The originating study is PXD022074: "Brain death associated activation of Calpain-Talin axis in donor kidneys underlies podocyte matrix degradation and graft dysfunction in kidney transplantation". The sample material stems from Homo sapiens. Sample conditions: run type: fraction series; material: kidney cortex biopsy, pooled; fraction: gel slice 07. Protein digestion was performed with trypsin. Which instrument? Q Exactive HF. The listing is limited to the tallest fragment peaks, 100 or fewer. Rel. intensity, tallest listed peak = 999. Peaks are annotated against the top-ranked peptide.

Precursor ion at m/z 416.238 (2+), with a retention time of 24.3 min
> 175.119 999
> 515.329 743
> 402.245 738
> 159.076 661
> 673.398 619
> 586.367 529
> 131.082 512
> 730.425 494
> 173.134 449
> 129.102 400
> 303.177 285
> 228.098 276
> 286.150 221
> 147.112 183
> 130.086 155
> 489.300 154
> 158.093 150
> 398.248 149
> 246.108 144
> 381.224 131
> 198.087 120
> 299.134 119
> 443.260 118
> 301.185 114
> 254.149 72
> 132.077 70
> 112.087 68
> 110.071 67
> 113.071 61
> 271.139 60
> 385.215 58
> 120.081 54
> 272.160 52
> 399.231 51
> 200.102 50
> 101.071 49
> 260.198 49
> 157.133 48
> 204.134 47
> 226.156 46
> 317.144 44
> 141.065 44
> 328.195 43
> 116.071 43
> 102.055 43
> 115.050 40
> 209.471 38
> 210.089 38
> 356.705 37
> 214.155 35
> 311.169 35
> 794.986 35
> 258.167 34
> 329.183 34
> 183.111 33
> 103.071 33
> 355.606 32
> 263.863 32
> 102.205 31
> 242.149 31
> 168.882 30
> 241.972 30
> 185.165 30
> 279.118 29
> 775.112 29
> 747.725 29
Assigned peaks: 175.119 y1, 515.329 y4, 402.245 y3, 159.076 b2, 673.398 y6, 586.367 y5, 131.082 a2, 730.425 y7, 303.177 y2, 228.098 b3-18, 286.150 y2-17, 158.093 y1-17, 246.108 b3, 299.134 b4-18, 254.149 SAL-18 internal, 112.087 imm R-17, 385.215 y3-17, 272.160 SAL internal, 101.071 imm Q, 317.144 b4, 141.065 b2-18, 328.195 y6-18^2+, 356.705 y7-18^2+, 258.167 y4^2+, 329.183 GSAL internal
Interpretation: TGSALVQR
ID confidence: almost certain, 99%
PTMs: none | Formula: C34H62N12O12 | Monoisotopic mass: 830.4610 Da | Share of listed intensity explained: 68% | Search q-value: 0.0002 | Protein match: Protein PML (PML, P29590) | Location: 328-335 | Observed mass: 830.461 Da